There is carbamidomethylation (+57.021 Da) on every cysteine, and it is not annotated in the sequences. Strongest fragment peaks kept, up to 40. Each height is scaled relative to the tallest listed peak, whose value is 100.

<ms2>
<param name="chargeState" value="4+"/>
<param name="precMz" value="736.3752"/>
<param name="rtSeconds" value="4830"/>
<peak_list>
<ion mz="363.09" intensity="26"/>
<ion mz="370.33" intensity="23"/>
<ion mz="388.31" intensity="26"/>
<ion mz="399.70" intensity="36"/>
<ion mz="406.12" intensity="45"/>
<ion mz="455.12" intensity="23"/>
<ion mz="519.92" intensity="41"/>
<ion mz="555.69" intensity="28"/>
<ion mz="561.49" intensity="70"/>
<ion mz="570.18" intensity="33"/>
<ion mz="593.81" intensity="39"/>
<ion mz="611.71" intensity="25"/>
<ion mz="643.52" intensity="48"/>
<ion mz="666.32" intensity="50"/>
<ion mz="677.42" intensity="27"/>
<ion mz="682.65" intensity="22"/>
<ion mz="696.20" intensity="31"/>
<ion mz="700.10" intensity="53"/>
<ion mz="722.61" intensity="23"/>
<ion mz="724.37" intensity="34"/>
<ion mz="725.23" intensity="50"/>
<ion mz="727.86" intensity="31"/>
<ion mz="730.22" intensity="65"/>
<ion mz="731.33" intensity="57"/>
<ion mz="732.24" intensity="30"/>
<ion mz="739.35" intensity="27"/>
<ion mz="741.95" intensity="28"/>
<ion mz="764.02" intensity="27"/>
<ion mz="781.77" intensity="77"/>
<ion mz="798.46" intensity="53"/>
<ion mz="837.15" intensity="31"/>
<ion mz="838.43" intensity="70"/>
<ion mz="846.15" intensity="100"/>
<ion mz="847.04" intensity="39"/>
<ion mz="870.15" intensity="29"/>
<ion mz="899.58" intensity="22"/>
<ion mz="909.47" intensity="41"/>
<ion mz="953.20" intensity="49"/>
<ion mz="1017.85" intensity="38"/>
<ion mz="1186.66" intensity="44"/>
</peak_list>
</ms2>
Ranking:
1) IGDHTTNVAETIEYLVTGETPTAERPK	90%
Modifications: none
Molecular formula: C127H204N34O46
Theoretical neutral mass: 2941.4669 Da
Error: +1.6 ppm
Intensity explained: 48%
Bonds covered: 11 of 26
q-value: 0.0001
Protein match: Phosphate-specific transport system accessory protein PhoU (phoU, A0A1S1P8I1)
Taxon: Methylorubrum extorquens
Precursor neutral mass: 2941.472 Da
Residues the ladder does not order: I1-N7, T11-I12, T17-E19, P21-K27
Peak annotations: 798.46 is y7, 899.58 is y8, 1186.66 is y11, 643.52 is y12++, 700.10 is y13++, 781.77 is y14++, 846.15 is y15++, 953.20 is y17++, 1017.85 is y18++, 739.35 is b7, 370.33 is b7++, 838.43 is b8, 909.47 is b9, 455.12 is b9++, 519.92 is b10++, 764.02 is b14-H2O++, 870.15 is b16-H2O++

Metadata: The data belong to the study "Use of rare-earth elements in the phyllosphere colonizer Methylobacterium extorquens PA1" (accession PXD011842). This one is from Methylorubrum extorquens PA1. Conditions of this sample: strain: PA1; material: bacterial cells; setting: in planta (Arabidopsis thaliana phyllosphere). The peptides result from digestion with trypsin. Instrument: Orbitrap Fusion (fragmentation by HCD). The fragment scans are low resolution (about ±0.5 m/z).